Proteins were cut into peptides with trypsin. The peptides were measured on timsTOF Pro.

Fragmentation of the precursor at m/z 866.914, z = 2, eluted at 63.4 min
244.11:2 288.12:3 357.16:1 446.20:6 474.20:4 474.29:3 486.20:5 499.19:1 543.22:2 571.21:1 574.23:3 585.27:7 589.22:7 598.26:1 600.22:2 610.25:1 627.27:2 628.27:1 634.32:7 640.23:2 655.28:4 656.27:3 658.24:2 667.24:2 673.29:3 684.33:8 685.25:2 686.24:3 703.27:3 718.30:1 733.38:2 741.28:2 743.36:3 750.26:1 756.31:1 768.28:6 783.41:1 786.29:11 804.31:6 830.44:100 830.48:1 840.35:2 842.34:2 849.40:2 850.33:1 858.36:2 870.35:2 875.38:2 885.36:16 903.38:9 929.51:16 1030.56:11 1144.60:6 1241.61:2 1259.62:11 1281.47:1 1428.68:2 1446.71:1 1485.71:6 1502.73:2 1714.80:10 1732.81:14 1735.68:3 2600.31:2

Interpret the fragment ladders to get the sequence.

Taking the precursor at m/z 866.914 with its charge of 2+, we get a neutral mass of 1731.813 Da.

The y series goes from the C-terminus, and its starting value is water plus a proton (19.018):
y(n) 474.29: +455.27 = a gap of unknown composition
y(n) 634.32: +160.03 = C(+57.02)
y(n) 733.38: +99.06 = V
y(n) 830.44: +97.06 = P
y(n) 929.51: +99.07 = V
y(n) 1030.56: +101.05 = T
y(n) 1144.60: +114.04 = N
y(n) 1259.62: +115.02 = D
y(n) 1502.73: +243.11 = a gap that could be D + K, or G + W
How far from the last y ion to MH+? 230.09 = a gap that could be E + T, or M + V

Here is the b series, read from the N-terminus and starting from a proton (1.007):
b(n) 288.12: +287.11 = a gap that could be T + W
b(n) 474.20: +186.08 = W
b(n) 589.22: +115.02 = D
b(n) 703.27: +114.05 = N
b(n) 804.31: +101.04 = T
b(n) 903.38: +99.07 = V

b 288.12 plus y 1502.73 differs from the neutral mass plus two protons by 57.02 = G

Combined: <230.09>GWDNTVPVC(cam)<455.27>. These steps give only the mass of each gap.

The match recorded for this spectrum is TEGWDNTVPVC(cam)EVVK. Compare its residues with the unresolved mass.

Gap 230.09 -> TE (230.090)
Gap 455.27 -> EVVK (455.274)
Whole peptide: calculated 1731.814 Da, measured 1731.813.

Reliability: 99%
Matched peaks: 830.44 [y7], 885.36 [b8-H2O], 929.51 [y8], 1732.81 [precursor], 1030.56 [y9], 1259.62 [y11], 903.38 [b8], 684.33 [int PVC(cam)EVV], 585.27 [int PVC(cam)EV], 634.32 [y5], 589.22 [b5], 1144.60 [y10], 446.20 [a4], 1485.71 [y13-NH3], 804.31 [b7], 486.20 [int PVC(cam)E], 474.20 [b4], 686.24 [b6-NH3], 703.27 [b6], 743.36 [y13-NH3 2+], 474.29 [y4], 288.12 [b3], 685.25 [b6-H2O], 1241.61 [y11-H2O], 875.38 [a8], 1428.68 [y12-NH3], 1502.73 [y13], 244.11 [int GW], 733.38 [y6], 571.21 [b5-H2O], 357.16 [int PVC(cam)]